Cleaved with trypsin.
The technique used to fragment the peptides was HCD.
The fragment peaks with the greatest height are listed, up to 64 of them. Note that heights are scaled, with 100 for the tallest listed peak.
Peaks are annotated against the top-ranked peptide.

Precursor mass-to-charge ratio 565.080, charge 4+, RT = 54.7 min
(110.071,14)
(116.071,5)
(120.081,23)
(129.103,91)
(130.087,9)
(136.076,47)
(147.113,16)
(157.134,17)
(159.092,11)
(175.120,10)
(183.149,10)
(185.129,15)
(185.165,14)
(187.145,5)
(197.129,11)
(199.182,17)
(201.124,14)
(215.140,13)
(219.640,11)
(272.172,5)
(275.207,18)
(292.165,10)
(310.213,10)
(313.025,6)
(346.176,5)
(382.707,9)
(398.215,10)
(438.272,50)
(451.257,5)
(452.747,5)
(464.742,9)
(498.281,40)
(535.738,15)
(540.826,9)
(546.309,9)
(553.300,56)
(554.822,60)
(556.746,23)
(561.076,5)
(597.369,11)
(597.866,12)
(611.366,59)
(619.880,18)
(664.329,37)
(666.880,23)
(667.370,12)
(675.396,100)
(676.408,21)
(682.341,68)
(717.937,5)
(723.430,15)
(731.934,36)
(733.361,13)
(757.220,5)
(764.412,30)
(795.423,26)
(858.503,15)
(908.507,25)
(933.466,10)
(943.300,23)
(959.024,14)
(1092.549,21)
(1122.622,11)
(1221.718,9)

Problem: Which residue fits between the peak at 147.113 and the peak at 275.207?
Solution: The separation is 128.094, consistent with lysine (K) at residue mass 128.095.

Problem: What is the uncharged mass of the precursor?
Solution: In daltons, 2256.291, from (m/z − 1.00728) × 4.

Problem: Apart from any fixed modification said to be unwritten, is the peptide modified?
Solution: Modified: yes (deamidation on N16).

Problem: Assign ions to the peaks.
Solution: 675.396 = b12(2+), 129.103 = y1-H2O, 682.341 = y5, 554.822 = b10(2+), 611.366 = b11(2+), 553.300 = y4, 438.272 = y3, 136.076 = imm. Y, 498.281 = b9(2+), 664.329 = y5-H2O, 731.934 = b13(2+), 795.423 = y6, 908.507 = y7, 666.880 = b12-NH3(2+), 275.207 = y2, 147.113 = y1, 858.503 = b8, 723.430 = b13-NH3(2+), 110.071 = imm. H, 959.024 = y16(2+), 201.124 = internal-TV, 215.140 = internal-IT, 197.129 = internal-IT-H2O, 219.640 = y3(2+), 398.215 = y6(2+), 292.165 = internal-YK, 1221.718 = b11, 130.087 = y1-NH3, 546.309 = b10-NH3(2+), 187.145 = internal-IT-CO

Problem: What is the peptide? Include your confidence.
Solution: KVITESTVHLIQLLEN[Deamidated]YKK
Confidence: 99%

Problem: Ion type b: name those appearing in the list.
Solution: b8, b9, b10, b11, b12 and b13.

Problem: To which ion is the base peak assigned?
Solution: Peak at m/z 675.396, assigned b12(2+): the first 12 residues (KVITESTVHLIQ), charge 2+.

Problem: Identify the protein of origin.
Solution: Tripartite motif-containing protein 16-like protein (TRIM16L, Q309B1), residues 96 to 114; the same sequence is also encoded elsewhere (other genes: 1).

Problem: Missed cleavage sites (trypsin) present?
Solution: The count is 2, after K1 and K18.